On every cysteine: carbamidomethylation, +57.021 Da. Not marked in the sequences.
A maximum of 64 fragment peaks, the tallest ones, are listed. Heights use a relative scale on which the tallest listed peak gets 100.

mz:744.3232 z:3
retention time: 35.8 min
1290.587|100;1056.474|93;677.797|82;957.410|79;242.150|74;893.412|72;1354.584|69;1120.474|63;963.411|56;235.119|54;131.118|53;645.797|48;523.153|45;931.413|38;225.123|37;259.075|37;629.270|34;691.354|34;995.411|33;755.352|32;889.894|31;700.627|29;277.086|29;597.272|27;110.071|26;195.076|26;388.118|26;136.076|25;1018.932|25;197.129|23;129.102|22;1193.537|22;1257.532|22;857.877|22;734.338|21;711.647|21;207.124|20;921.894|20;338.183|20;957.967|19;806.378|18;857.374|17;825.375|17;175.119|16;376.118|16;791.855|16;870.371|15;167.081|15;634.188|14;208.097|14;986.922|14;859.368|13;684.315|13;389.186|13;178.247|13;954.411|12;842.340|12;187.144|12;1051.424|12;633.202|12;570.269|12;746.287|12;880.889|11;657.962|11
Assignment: LQM(ox)EMDLPHYSDANFTM(ox)R - 99%
Mods: oxidation on M3 and oxidation on M17 | Calculated mass: 2229.9493 Da | Mass error: -0.7 ppm | Bonds covered: 14 of 17 | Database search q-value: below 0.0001 | Stretches of unproven order: L1-Q2, F15-M17
Fragment matches: 175.12 [y1]; 570.27 [y4]; 684.32 [y5]; 755.35 [y6]; 870.37 [y7]; 957.41 [y8]; 1120.47 [y9]; 1257.53 [y10]; 629.27 [y10++]; 1354.58 [y11]; 677.80 [y11++]; 734.34 [y12++]; 791.86 [y13++]; 857.37 [y14++]; 921.89 [y15++]; 995.41 [y16++]; 242.15 [b2]; 389.19 [b3]; 691.35 [y6-CH4SO]; 806.38 [y7-CH4SO]; 893.41 [y8-CH4SO]; 1056.47 [y9-CH4SO]; 1193.54 [y10-CH4SO]; 597.27 [y10-CH4SO++]; 1290.59 [y11-CH4SO]; 645.80 [y11-CH4SO++]; 825.38 [y14-CH4SO++]; 889.89 [y15-CH4SO++]; 963.41 [y16-CH4SO++]; 225.12 [b2-NH3]; 746.29 [b6-H2O]; 859.37 [b7-H2O]; 376.12 [internal-EMD]; 523.15 [internal-M(ox)EMD]; 110.07 [H immonium]; 136.08 [Y immonium]; 857.88 [y14++ isotope]

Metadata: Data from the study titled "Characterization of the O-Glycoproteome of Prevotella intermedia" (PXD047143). The sample analysed here came from Prevotella intermedia ATCC 25611 = DSM 20706. Conditions of this sample: strain: ATCC 25611. Digestion enzyme: trypsin. Mass spectrometer: Orbitrap Fusion Lumos.